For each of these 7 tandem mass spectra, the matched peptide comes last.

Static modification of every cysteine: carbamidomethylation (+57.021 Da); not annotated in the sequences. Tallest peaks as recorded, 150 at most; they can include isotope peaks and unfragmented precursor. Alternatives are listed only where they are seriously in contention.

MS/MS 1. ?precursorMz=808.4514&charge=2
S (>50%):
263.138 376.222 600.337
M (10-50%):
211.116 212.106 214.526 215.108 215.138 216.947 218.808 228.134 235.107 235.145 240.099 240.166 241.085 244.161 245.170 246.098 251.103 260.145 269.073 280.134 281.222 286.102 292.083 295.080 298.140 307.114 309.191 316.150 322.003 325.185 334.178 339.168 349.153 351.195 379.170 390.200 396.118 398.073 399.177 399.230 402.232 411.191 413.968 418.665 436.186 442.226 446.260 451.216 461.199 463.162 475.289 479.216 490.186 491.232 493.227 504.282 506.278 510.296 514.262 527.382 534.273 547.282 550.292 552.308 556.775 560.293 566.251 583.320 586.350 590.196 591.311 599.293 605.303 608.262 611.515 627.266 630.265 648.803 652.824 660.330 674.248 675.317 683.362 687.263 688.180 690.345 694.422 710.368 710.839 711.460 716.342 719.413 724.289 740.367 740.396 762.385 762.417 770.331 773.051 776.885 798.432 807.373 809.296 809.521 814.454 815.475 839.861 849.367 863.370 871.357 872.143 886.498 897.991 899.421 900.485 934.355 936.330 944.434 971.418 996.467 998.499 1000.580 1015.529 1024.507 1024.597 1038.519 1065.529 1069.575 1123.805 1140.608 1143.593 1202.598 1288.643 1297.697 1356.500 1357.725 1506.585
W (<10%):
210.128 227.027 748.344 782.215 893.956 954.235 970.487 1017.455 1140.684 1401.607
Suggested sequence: EVSYIPLLAIDASPK, 90%
Backbone bonds with an ion: 7 of 14
Ion assignments:
| m/z | ion |
|---|---|
| 298.140 | b3-H2O |
| 1024.597 | y10 |
| 461.199 | b4-H2O |
| 351.195 | y7^2+ |
| 504.282 | y10-NH3^2+ |
| 316.150 | b3 |
| 451.216 | a4 |
| 479.216 | b4 |
| 402.232 | y4 |
| 814.454 | y8 |
| 683.362 | y7-H2O |
| 399.230 | y8-NH3^2+ |
| 244.161 | y2 |

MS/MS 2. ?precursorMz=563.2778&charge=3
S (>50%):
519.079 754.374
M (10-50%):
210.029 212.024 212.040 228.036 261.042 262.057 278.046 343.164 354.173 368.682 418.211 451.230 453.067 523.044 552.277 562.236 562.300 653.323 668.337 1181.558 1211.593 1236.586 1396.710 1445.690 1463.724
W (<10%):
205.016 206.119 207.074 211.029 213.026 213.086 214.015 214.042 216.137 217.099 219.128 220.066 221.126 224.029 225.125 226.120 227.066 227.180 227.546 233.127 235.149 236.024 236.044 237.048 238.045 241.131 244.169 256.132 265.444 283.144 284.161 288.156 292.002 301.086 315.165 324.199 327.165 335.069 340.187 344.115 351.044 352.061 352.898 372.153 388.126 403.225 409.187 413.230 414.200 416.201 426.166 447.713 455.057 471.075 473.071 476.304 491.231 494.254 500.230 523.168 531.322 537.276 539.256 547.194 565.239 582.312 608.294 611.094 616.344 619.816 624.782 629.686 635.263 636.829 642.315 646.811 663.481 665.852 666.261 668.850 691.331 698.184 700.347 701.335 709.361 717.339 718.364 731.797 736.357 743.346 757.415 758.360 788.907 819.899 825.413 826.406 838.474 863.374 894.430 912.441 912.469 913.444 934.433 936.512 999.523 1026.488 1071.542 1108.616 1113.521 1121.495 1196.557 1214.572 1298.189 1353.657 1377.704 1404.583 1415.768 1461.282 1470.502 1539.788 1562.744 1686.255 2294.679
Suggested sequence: ATTSITSNSATTTFER, 90%
Backbone bonds with an ion: 10 of 15
Ion assignments:
| m/z | ion |
|---|---|
| 754.374 | y6 |
| 552.277 | y4 |
| 653.323 | y5 |
| 451.230 | y3 |
| 343.164 | b4-H2O |
| 368.682 | y6-H2O^2+ |
| 1113.521 | y10 |
| 1196.557 | y11-H2O |
| 256.132 | b3-H2O |
| 327.165 | y5^2+ |
| 1214.572 | y11 |
| 226.120 | y3^2+ |
| 447.713 | y8-H2O^2+ |
| 934.433 | b10 |
| 758.360 | y14^2+ |
| 825.413 | y7 |
| 894.430 | y8-H2O |
| 736.357 | y6-H2O |
| 912.441 | y8 |
| 1026.488 | y9 |

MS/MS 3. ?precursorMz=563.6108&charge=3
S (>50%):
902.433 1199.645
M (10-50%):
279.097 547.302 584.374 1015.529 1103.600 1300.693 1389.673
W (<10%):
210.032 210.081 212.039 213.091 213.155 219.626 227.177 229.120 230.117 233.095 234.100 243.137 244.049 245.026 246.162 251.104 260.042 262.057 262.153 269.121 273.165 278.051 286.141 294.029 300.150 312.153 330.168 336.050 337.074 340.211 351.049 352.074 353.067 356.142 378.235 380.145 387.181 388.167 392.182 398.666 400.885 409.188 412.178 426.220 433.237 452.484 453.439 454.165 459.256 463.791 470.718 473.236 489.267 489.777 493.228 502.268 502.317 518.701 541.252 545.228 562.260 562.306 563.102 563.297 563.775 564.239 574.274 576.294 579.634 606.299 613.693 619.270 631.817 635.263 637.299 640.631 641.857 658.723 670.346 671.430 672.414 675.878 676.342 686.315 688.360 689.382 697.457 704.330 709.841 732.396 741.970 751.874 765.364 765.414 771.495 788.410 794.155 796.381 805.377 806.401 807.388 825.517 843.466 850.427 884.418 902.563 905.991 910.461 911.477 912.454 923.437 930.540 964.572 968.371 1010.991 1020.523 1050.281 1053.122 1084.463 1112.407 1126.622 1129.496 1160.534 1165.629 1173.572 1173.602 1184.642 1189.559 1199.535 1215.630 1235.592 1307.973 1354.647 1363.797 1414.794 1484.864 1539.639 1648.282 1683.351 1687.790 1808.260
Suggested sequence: GEISEYVPKDYFNK, 90%
Backbone bonds with an ion: 6 of 13
Ion assignments:
| m/z | ion |
|---|---|
| 1389.673 | y11 |
| 911.477 | y7 |
| 1173.602 | y9 |
| 751.874 | y12^2+ |
| 387.181 | b4 |
| 300.150 | b3 |
| 502.268 | b9^2+ |
| 807.388 | y13-H2O^2+ |
| 686.315 | y5 |

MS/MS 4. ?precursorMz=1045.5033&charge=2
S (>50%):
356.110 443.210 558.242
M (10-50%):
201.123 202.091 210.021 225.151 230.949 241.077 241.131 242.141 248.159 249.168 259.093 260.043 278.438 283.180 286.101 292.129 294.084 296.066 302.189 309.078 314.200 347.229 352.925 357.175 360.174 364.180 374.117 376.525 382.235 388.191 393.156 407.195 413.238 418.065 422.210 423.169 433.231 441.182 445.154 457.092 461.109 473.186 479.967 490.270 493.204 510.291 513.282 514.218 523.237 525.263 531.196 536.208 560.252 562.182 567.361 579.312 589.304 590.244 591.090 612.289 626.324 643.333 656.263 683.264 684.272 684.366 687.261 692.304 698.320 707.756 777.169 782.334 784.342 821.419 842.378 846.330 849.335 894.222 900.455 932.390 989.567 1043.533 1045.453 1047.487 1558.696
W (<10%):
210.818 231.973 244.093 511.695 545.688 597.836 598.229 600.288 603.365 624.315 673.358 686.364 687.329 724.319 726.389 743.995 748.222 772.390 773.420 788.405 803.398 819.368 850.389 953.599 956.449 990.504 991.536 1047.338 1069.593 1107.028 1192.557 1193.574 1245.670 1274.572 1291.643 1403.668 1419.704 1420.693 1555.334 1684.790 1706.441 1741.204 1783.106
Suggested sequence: LAEEDIQVEEFNYYVTK, 90%
Backbone bonds with an ion: 7 of 16
Ion assignments:
| m/z | ion |
|---|---|
| 558.242 | b5 |
| 443.210 | b4 |
| 347.229 | y3 |
| 510.291 | y4 |
| 248.159 | y2 |
| 1274.572 | y10-NH3 |
| 673.358 | y5 |
| 1192.557 | y9 |

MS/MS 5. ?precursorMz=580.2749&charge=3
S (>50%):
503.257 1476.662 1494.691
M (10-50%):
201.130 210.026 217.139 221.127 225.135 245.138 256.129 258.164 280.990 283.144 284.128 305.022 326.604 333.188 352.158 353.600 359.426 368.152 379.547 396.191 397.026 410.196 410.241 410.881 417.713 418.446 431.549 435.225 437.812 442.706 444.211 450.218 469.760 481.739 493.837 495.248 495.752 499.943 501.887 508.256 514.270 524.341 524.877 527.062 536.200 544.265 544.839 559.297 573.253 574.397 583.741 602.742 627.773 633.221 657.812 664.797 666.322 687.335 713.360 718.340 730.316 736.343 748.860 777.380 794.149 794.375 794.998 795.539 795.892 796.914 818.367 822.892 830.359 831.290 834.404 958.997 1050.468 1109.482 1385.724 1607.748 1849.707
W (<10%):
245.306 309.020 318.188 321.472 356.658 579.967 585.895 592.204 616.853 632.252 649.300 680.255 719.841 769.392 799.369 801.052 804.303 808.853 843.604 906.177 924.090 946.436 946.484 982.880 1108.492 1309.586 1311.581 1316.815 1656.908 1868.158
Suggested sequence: MLGKEEEQQYGQNGK, 99%
Backbone bonds with an ion: 7 of 14
Ion assignments:
| m/z | ion |
|---|---|
| 1494.691 | y13 |
| 503.257 | y5 |
| 1476.662 | y13-H2O |
| 666.322 | y6 |
| 1607.748 | y14 |
| 794.375 | y7 |
| 444.211 | int(GKEE) |
| 559.297 | b5 |
| 217.139 | a2 |
| 1309.586 | y11 |
| 649.300 | y6-NH3 |
| 799.369 | b7-H2O |

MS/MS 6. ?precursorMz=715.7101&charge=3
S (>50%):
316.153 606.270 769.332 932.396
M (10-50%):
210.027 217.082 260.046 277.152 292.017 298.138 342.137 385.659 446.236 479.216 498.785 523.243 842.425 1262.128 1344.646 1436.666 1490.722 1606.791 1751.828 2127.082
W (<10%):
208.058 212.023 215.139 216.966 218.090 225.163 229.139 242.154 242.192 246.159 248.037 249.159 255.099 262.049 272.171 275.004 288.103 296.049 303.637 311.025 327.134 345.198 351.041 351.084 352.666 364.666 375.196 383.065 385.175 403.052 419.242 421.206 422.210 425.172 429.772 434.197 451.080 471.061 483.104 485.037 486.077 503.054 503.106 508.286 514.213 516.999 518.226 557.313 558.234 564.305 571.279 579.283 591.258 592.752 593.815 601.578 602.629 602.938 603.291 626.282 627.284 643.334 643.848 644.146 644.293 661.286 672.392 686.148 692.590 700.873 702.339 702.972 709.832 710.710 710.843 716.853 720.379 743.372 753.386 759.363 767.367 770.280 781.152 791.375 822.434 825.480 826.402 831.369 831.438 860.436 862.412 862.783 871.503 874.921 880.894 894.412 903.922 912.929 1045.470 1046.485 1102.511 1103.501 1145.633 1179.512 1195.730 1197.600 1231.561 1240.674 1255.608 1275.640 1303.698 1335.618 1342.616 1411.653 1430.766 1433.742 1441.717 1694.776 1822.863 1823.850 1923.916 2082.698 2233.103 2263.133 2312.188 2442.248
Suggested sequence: KLFILTSNNNGTPYYFPR, 90%
Backbone bonds with an ion: 6 of 17
Ion assignments:
| m/z | ion |
|---|---|
| 606.270 | y10-NH3^2+ |
| 842.425 | y6 |
| 1303.698 | b12 |
| 1411.653 | y12-H2O |
| 419.242 | y3 |
| 564.305 | b10-H2O^2+ |
| 643.848 | b12-NH3^2+ |
| 272.171 | y2 |
| 700.873 | b13^2+ |
| 1342.616 | y11 |
| 364.666 | y5-NH3^2+ |
| 1145.633 | b10 |
| 225.163 | b2-NH3 |

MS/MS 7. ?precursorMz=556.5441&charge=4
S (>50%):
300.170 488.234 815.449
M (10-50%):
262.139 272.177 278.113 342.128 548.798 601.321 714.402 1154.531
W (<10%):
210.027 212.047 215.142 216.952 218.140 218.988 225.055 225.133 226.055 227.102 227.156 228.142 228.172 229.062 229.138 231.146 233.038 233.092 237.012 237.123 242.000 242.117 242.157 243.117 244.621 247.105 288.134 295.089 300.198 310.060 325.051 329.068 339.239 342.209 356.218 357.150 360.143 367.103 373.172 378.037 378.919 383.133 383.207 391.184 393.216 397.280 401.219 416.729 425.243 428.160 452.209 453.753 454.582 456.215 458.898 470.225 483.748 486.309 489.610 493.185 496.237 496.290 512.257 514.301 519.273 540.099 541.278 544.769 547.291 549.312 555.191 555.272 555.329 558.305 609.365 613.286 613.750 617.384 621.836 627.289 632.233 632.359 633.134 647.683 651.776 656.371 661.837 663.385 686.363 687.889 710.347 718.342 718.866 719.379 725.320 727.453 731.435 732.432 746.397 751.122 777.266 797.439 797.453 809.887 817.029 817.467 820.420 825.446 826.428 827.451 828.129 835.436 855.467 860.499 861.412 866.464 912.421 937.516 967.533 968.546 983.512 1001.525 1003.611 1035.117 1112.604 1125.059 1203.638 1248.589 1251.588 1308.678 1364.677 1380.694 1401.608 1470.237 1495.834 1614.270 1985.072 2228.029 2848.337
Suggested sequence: MKDRESIMYPLQVIESVGK, 90%
Backbone bonds with an ion: 7 of 18
Ion assignments:
| m/z | ion |
|---|---|
| 714.402 | y7-NH3 |
| 1154.531 | b9 |
| 496.237 | b8^2+ |
| 1251.588 | b10 |
| 1364.677 | b11 |
| 519.273 | y5 |
| 632.359 | y6 |
| 1001.525 | b17-H2O^2+ |
| 731.435 | y7 |
| 243.117 | b2-NH3 |

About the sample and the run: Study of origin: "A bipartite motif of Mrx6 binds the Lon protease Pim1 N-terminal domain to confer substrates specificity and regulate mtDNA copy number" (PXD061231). Derived from Saccharomyces cerevisiae. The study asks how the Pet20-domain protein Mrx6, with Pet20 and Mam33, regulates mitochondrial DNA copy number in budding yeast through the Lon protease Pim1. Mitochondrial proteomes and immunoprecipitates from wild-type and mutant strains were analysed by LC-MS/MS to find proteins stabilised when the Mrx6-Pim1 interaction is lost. The protease here was trypsin. Acquired on impact II. Peaks come from MaxQuant's processed lists, in which most multiply charged fragments are given as 1+.